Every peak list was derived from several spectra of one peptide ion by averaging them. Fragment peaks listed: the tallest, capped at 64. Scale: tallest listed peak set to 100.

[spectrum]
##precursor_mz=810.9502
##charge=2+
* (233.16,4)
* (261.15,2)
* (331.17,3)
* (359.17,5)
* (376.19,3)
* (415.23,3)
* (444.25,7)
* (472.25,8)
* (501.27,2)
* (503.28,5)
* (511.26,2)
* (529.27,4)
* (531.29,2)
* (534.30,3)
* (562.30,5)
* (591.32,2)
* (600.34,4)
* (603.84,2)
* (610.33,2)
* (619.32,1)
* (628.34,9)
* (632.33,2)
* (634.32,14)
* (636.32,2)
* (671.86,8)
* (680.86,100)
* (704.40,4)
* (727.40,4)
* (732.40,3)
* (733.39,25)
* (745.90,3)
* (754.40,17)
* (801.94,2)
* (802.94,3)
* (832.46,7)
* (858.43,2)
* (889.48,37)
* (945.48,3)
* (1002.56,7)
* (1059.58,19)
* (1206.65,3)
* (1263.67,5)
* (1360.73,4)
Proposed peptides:
#1 IFPGFGLGVVMSGAIR	99%
Mods: none
Molecular formula: C76H121N19O18S
Backbone bonds with an ion: 11 of 15
Identified fragments:
- a2, 233.16
- b2, 261.15
- int PGFG, 359.17
- b4, 415.23
- int PGFGL, 472.25
- y5, 503.28
- int PGFGLG, 529.27
- a5, 534.30
- b5, 562.30
- a6, 591.32
- y12++, 603.84
- b6, 619.32
- y13++, 632.33
- y6, 634.32
- y14-H2O++, 671.86
- y14++, 680.86
- a7, 704.40
- b7, 732.40
- y7, 733.39
- y15++, 754.40
- parent-H2O++, 801.94
- y8, 832.46
- y9, 889.48
- y10, 1002.56
- y11, 1059.58
- y12, 1206.65
- y13, 1263.67
- y14, 1360.73

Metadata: Species sampled: Zea mays. Precursors were fragmented using CID.